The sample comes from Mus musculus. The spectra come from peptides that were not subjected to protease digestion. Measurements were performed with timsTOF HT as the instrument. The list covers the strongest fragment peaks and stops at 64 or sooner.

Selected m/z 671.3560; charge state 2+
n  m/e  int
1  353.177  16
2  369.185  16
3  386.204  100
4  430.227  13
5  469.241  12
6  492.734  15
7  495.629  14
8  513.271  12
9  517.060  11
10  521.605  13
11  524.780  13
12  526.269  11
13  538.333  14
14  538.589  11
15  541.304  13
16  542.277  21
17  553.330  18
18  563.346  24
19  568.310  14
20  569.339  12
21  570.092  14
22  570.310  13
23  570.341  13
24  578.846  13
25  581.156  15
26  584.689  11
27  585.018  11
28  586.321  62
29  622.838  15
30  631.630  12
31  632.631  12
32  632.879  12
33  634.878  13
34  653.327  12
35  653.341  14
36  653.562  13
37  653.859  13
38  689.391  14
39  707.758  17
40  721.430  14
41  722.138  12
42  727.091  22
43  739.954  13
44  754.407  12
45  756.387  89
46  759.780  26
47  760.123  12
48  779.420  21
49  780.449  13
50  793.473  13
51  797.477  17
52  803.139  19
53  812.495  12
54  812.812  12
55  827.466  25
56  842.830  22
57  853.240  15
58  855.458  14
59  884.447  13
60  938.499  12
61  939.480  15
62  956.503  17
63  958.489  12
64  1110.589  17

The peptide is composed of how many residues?
13 amino acid residues.

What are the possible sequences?
[Acetyl]-SKLSQPATTPGVN (prob. 99%)

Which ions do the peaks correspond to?
386.204 -> y4, 756.387 -> y8, 884.447 -> y9, 586.321 -> b5, 754.407 -> b7, 855.458 -> b8, 956.503 -> b9, 1110.589 -> b11, 469.241 -> y5-H2O, 568.310 -> b5-H2O, 938.499 -> b9-H2O, 939.480 -> b9-NH3, 827.466 -> a8

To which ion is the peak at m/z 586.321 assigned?
The identity of the m/z 586.321 peak is b5: the first 5 residues (SKLSQ), charge 1+.

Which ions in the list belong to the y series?
y4, y8 and y9.

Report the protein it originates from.
CCAAT/enhancer-binding protein gamma (Cebpg, P53568), residues 2 to 14.

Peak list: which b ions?
b5, b7, b8, b9 and b11.